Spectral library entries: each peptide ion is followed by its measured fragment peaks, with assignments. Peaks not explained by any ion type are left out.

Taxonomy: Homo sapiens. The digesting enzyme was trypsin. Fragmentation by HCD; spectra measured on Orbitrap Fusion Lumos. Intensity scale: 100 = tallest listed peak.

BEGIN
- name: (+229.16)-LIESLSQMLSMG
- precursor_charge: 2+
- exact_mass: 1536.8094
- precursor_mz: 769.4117
mass=173.129, height=7 internal SL-CO
mass=191.084, height=16 internal SM-CO
mass=201.123, height=8 internal SL
mass=207.081, height=9 y2
mass=216.097, height=21 internal SQ
mass=219.078, height=9 internal SM
mass=230.170, height=36 whole tag
mass=343.256, height=9 b1
mass=456.340, height=23 b2
mass=585.381, height=50 b3
mass=654.402, height=37 b4-H2O
mass=672.413, height=96 b4
mass=767.482, height=13 b5-H2O
mass=785.497, height=68 b5
mass=854.519, height=42 b6-H2O
mass=872.528, height=50 b6
mass=972.595, height=19 a7
mass=982.575, height=44 b7-H2O
mass=1000.587, height=100 b7
mass=1131.623, height=32 b8
mass=1313.740, height=22 b10-H2O
END
Posterior probability: 99%

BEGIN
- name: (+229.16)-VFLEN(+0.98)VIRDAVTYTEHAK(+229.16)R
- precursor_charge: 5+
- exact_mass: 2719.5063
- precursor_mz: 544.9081
mass=120.081, height=6 immonium F
mass=136.076, height=6 immonium Y
mass=230.171, height=9 whole tag
mass=329.240, height=9 b1
mass=370.742, height=7 y4^2+
mass=476.308, height=24 b2
mass=485.787, height=21 y6^2+
mass=567.318, height=22 y7^2+
mass=589.392, height=13 b3
mass=597.004, height=8 y13^3+
mass=617.843, height=25 y8^2+
mass=630.027, height=11 y14^3+
mass=658.875, height=12 b9^2+
mass=668.369, height=23 y15^3+
mass=694.395, height=18 b10^2+
mass=711.383, height=21 y16^3+
mass=730.395, height=100 b17^3+
mass=743.927, height=10 b11^2+
mass=794.447, height=6 b12^2+
mass=833.461, height=6 b5
END
Posterior probability: 95%

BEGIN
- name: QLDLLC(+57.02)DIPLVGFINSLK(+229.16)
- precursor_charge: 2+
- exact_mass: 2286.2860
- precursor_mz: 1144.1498
mass=230.170, height=21 whole tag
mass=242.149, height=12 b2
mass=310.213, height=13 internal PLV
mass=339.168, height=17 b3-H2O
mass=340.154, height=17 b3-NH3
mass=342.201, height=11 internal LDL
mass=357.176, height=23 b3
mass=376.276, height=47 y1
mass=389.149, height=33 internal LC(+57.02)D
mass=452.250, height=20 b4-H2O
mass=453.234, height=38 b4-NH3
mass=470.263, height=15 b4
mass=489.364, height=16 y2
mass=576.398, height=15 y3
mass=690.433, height=37 y4
mass=840.388, height=12 b7-H2O
mass=1007.607, height=73 y7
mass=1106.680, height=19 y8
mass=1316.810, height=70 y10
mass=1317.813, height=100 y10 13C
END
Posterior probability: 99%

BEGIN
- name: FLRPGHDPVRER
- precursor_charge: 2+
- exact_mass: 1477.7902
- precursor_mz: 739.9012
mass=112.086, height=2 immonium R-NH3
mass=120.080, height=4 immonium F
mass=157.108, height=2 y1-H2O
mass=175.118, height=19 y1
mass=233.164, height=5 a2
mass=261.158, height=3 b2
mass=286.150, height=2 y2-H2O
mass=304.161, height=4 y2
mass=353.228, height=3 internal PVR
mass=389.263, height=3 a3
mass=400.233, height=2 b3-NH3
mass=407.167, height=10 internal PGHD
mass=412.214, height=2 b7^2+
mass=417.260, height=18 b3
mass=482.272, height=6 internal PVRE
mass=501.761, height=2 b9-NH3^2+
mass=523.263, height=3 y9-NH3^2+
mass=531.777, height=3 y9^2+
mass=588.326, height=5 b10^2+
mass=638.372, height=6 y5-H2O
mass=639.357, height=23 y5-NH3
mass=652.846, height=6 b11^2+
mass=656.384, height=46 y5
mass=680.394, height=2 a6
mass=708.391, height=5 b6
mass=730.899, height=14 p-H2O^2+
mass=731.389, height=49 p-NH3^2+
mass=754.383, height=3 y6-NH3
mass=806.394, height=5 b7-NH3
mass=823.421, height=100 b7
mass=1002.513, height=6 b9-NH3
mass=1045.518, height=5 y9-NH3
mass=1062.543, height=8 y9
mass=1175.642, height=4 b10
mass=1287.653, height=3 b11-NH3
mass=1304.683, height=2 b11
END
Posterior probability: 99%